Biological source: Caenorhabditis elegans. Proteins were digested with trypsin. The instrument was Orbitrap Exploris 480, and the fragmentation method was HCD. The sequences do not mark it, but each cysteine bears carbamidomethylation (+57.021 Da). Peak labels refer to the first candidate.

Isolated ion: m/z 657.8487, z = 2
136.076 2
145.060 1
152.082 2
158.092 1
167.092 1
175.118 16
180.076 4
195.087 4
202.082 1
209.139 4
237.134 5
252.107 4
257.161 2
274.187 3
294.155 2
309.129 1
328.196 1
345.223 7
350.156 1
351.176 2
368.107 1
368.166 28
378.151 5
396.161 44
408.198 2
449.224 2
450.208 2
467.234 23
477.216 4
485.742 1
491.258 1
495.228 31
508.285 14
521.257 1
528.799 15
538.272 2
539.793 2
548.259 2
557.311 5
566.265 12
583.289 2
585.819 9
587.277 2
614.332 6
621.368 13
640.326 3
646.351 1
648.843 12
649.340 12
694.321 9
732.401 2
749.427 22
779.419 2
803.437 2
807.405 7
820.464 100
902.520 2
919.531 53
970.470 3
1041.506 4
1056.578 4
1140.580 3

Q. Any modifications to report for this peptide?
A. Negative.

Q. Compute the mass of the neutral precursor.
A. With 1.00728 as the proton mass, (m/z − 1.00728) × 2 = 1313.683 Da.

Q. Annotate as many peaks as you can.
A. 175.118 [y1] | 274.187 [y2] | 345.223 [y3] | 508.285 [y4] | 621.368 [y5] | 749.427 [y6] | 820.464 [y7] | 919.531 [y8] | 528.799 [y9++] | 557.311 [y10++] | 585.819 [y11++] | 614.332 [y12++] | 145.060 [b2] | 202.082 [b3] | 396.161 [b5] | 495.228 [b6] | 566.265 [b7] | 694.321 [b8] | 807.405 [b9] | 970.470 [b10] | 485.742 [b10++] | 1041.506 [b11] | 521.257 [b11++] | 1140.580 [b12] | 158.092 [y1-NH3] | 257.161 [y2-NH3] | 328.196 [y3-NH3] | 491.258 [y4-NH3] | 732.401 [y6-NH3] | 803.437 [y7-NH3] | 378.151 [b5-H2O] | 477.216 [b6-H2O] | 548.259 [b7-H2O] | 368.166 [a5] | 467.234 [a6] | 538.272 [a7] | 648.843 [parent-H2O++] | 167.092 [GH-CO internal] | 195.087 [GH internal] | 209.139 [HV-CO internal] | 237.134 [HV internal] | 252.107 [GGH internal] | 294.155 [GHV internal] | 309.129 [GGGH internal] | 351.176 [GGHV internal] | 136.076 [immonium Y] | 649.340 [parent-H2O++ isotope]

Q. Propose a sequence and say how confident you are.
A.
1. SGGGHVAQIYAVR | 99%

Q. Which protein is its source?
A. Small ribosomal subunit protein uS9 (rps-16, Q22054), residues 71 to 83.

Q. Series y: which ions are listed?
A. y1, y2, y3, y4, y5, y6, y7, y8, y9, y10, y11 and y12.

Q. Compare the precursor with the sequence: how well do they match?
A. Theoretical m/z = 657.8493, thus error = -0.9 ppm.